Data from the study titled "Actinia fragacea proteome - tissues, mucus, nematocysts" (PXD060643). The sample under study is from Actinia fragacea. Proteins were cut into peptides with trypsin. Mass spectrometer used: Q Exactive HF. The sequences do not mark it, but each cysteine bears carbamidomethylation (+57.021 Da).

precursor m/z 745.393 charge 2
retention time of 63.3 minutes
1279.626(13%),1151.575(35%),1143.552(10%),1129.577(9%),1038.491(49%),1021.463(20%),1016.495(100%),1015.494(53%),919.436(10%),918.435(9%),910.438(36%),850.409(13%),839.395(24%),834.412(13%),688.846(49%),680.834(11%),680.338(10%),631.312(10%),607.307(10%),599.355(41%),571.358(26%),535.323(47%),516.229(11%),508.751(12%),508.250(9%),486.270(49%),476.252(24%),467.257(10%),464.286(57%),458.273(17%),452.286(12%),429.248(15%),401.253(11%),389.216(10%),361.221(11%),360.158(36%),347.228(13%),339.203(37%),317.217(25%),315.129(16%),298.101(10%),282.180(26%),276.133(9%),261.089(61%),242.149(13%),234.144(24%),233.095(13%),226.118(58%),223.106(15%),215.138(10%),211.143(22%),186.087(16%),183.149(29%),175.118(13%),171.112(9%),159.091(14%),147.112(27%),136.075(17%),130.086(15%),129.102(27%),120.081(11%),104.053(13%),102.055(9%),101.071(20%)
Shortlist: {"IPQIQATMMELSK": "confident, 99%"}
PTMs: none
Protein match: Charged multivesicular body protein 3-like (LOC116292600, A0A6P8HLL0)
Measured neutral mass: 1488.771 Da
Matched peaks:
- 147.112: y1
- 234.144: y2
- 347.228: y3
- 607.307: y5
- 839.395: y7
- 910.438: y8
- 1038.491: y9
- 1151.575: y10
- 1279.626: y11
- 688.846: y12^2
- 211.143: b2
- 339.203: b3
- 452.286: b4
- 1143.552: b10
- 129.102: y1-18
- 130.086: y1-17
- 1021.463: y9-17
- 631.312: y11-18^2
- 680.338: y12-17^2
- 183.149: a2
- 467.257: internal PQIQ
- 101.071: imm(Q)
- 102.055: imm(E)
- 104.053: imm(M)
- 680.834: y12-17^2 isotope